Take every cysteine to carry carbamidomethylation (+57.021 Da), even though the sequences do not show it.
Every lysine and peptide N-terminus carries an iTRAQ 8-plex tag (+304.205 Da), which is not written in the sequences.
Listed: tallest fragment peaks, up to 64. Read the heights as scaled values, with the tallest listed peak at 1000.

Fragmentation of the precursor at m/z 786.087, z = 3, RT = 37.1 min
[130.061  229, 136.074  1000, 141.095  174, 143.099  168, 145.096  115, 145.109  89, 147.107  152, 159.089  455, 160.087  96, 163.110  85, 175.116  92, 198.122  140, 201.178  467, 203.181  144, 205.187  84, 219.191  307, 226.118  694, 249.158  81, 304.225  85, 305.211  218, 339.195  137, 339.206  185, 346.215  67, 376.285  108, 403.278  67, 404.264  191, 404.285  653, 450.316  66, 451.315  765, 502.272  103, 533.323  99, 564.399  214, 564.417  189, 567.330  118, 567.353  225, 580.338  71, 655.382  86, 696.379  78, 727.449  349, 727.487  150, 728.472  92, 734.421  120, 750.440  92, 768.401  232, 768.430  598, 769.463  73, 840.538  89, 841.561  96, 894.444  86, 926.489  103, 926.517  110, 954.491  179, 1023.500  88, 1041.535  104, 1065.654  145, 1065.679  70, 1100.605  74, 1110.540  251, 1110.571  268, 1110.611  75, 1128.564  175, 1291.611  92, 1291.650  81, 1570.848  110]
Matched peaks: {"136.074": "immonium Y", "159.089": "immonium W", "305.211": "whole tag", "376.285": "a1", "404.285": "b1", "451.315": "y1", "533.323": "y6^2", "564.399": "y2", "567.353": "b2", "727.449": "y3", "768.430": "b4", "840.538": "y4", "954.491": "b5", "1023.500": "b6-H2O", "1041.535": "b6", "1065.654": "y6", "1110.540": "b7-H2O", "1128.564": "b7", "1291.611": "b8", "1570.848": "y10-H2O"}
Matches: {"VYSNWSSYPQLYIK": "99%"}
Modifications: only the fixed ones; Molecular formula: C98[13C]14H166N24[15N]2O29; Calculated mass: 2355.2724 Da; Intensity explained: 48%; Bonds covered: 11 of 13; Measured neutral mass: 2355.239 Da; Order not shown by the fragments: S3-N4, P9-Q10

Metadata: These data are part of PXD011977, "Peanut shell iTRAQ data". Taxonomy: Arachis hypogaea. Experimental condition: run type: fraction series; material: shell; extract: high-pH reversed-phase peptide fraction; itraq channels: mixed treatment conditions. Digestion was done with trypsin. Instrument used: TripleTOF 5600.